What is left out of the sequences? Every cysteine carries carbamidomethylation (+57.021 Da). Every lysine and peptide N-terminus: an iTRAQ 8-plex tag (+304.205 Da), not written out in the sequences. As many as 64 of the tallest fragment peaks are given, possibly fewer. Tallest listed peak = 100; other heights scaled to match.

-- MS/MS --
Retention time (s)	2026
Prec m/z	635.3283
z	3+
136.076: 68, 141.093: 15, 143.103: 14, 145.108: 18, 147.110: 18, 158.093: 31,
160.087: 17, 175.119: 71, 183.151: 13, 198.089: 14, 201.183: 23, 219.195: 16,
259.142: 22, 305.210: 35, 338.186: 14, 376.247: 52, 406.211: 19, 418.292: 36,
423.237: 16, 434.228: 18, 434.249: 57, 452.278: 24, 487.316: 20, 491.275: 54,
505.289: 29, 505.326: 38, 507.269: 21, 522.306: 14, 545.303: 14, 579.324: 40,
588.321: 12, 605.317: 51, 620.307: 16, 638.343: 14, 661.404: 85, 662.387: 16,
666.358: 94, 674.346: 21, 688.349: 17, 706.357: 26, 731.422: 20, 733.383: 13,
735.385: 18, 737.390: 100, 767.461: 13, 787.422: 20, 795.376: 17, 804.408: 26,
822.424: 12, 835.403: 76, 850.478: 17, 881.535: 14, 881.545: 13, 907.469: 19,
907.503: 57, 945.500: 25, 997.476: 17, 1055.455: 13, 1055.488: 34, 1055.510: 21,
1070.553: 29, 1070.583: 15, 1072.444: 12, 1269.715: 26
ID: ANNTEYGLASGVFTR
Estimated probability: 99%
Bond coverage: 10 of 14
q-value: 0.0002
Residues whose order the peaks leave open: N2-E5, F13-T14
Marked peaks: imm(Y) at 136.076; y1-NH3 at 158.093; y1 at 175.119; y2-NH3 at 259.142; intact tag at 305.210; b1 at 376.247; y3-NH3 at 406.211; y3 at 423.237; y4 at 522.306; y5 at 579.324; y6 at 666.358; b4-NH3 at 688.349; y7 at 737.390; y8 at 850.478; y9 at 907.503; b6 at 997.476; y10 at 1070.553

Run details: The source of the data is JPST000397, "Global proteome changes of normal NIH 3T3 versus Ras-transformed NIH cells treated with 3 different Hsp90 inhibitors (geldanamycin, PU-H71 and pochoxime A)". The specimen is from Mus musculus. Conditions of this sample: material: cultured fibroblast cells; time: 24 h treatment; medium: DMEM with 10% fetal bovine serum; mixed in run: normal NIH-3T3 and Ras-transformed NIH-3T3 cells treated with vehicle (DMSO), geldanamycin, PU-H71 or pochoxime A. Proteolysis: trypsin. What were the spectra measured on? TripleTOF 5600.